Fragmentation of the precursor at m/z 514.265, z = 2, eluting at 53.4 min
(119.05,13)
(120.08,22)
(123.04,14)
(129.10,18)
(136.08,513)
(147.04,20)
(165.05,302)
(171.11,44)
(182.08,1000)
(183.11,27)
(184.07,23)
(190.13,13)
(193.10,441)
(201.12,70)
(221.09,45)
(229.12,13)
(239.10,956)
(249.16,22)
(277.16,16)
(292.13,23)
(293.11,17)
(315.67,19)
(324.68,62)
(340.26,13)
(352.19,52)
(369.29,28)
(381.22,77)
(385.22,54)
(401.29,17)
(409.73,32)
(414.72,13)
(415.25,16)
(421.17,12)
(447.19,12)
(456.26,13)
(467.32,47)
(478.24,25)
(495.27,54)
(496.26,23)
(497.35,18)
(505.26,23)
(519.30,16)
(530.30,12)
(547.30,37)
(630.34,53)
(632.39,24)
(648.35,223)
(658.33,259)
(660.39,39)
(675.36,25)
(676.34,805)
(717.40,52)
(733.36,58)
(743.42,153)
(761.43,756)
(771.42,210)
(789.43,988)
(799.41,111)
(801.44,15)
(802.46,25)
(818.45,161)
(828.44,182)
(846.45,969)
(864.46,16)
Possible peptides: {"EVRAGYLGY": "99%"}
Modified residues: none | Calculated mass: 1026.5134 Da | Intensity explained: 81% | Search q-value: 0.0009 | Source protein: Integrin alpha-L (ITGAL, P20701) | Taxon: Homo sapiens | Precursor neutral mass: 1026.515 Da | Order taken from the database: E1-V2, G5-Y6
Peak identities: 136.08 = immonium Y, 171.11 = int(LG), 182.08 = y1, 201.12 = a2, 221.09 = y2-H2O, 229.12 = b2, 239.10 = y2, 249.16 = int(YL-CO), 277.16 = int(YL), 292.13 = int(AGY), 352.19 = y3, 385.22 = b3, 414.72 = b8-H2O^2, 456.26 = b4, 495.27 = b5-H2O, 496.26 = b5-NH3, 505.26 = p-H2O^2, 648.35 = a6, 658.33 = b6-H2O, 676.34 = b6, 761.43 = a7, 771.42 = b7-H2O, 789.43 = b7, 799.41 = y7, 818.45 = a8, 828.44 = b8-H2O, 846.45 = b8

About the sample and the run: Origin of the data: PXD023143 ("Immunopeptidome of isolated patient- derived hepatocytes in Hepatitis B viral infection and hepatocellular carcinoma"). Organism(s): Homo sapiens. Sample conditions: extract: HLA-I bound peptides (immunoprecipitation). Enzyme field: none; sample not digested. Acquisition: HCD on Orbitrap Fusion Lumos.